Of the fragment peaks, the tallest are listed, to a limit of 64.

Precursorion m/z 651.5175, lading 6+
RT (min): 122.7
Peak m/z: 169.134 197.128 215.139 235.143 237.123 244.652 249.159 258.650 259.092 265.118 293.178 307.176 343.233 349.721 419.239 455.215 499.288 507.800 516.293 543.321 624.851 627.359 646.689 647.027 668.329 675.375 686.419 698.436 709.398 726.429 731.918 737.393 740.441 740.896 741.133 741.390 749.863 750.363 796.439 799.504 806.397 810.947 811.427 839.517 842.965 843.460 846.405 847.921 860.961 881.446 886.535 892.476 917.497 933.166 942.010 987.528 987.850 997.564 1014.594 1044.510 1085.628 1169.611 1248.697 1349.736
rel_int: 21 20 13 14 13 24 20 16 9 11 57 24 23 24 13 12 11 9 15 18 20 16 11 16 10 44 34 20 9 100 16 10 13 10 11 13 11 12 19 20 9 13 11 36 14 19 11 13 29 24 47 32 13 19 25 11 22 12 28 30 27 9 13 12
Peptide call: no reliable match
Measured neutral mass: 3903.061 Da

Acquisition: Organism: Aquifex aeolicus. Conditions of this sample: strain: VF5; material: cells; medium: SME mineral medium with H2/CO2 and thiosulfate; time: late exponential phase; extract: soluble fraction. The proteins had been digested by trypsin. Peptides were fragmented with HCD and the spectra were recorded on Q Exactive.